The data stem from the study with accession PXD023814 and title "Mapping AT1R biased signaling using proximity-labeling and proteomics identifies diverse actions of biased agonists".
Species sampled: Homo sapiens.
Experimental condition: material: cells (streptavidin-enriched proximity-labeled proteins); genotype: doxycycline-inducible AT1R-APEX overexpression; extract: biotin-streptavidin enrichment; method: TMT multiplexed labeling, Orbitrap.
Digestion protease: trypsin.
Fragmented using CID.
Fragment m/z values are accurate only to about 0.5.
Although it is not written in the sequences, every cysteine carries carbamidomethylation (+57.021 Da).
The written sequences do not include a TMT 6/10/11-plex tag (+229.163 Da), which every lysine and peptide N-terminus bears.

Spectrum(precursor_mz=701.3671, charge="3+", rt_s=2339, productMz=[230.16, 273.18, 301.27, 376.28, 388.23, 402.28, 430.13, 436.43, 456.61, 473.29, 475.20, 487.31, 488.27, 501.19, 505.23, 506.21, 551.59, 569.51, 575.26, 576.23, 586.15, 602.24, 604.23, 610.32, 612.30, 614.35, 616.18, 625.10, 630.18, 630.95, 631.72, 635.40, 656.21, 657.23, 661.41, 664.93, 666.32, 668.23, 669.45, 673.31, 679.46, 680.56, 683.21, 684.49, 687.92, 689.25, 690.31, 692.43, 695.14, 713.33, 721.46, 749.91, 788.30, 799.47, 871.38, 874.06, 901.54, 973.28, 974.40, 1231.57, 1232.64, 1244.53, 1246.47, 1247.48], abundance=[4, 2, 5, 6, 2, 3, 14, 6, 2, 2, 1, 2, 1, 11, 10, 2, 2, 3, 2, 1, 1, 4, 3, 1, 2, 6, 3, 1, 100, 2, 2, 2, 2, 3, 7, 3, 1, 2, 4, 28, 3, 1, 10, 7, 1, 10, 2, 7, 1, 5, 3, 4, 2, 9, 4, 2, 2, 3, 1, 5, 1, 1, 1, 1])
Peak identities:
- y1 +K, 376.28
- y2 +E, 505.23
- y3 +V, 604.23
- y4 +G, 661.41
- y6 +PL, 871.38
- y6++, 436.43
- y7++ +E, 501.19
- y10++ +EVE, 679.46
- b9, 1231.57
- b10++ +P, 664.93
- b11++ +L, 721.46
- b12++ +G, 749.91
- b13++ or y12-H2O++, 799.47
- y2 M+1, 506.21
- b9 M+1, 1232.64
Interpretation: GAEEEEVEEPLGVEK (0.99)
Modifications: only the fixed ones
Monoisotopic mass: 2101.0832 Da
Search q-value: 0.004
From protein: Paralemmin-3 (PALM3, A6NDB9)
Position in protein: 476-490
Taxon: Homo sapiens
Observed mass: 2101.079 Da
Order not shown by the fragments: G1-E5, E6-E8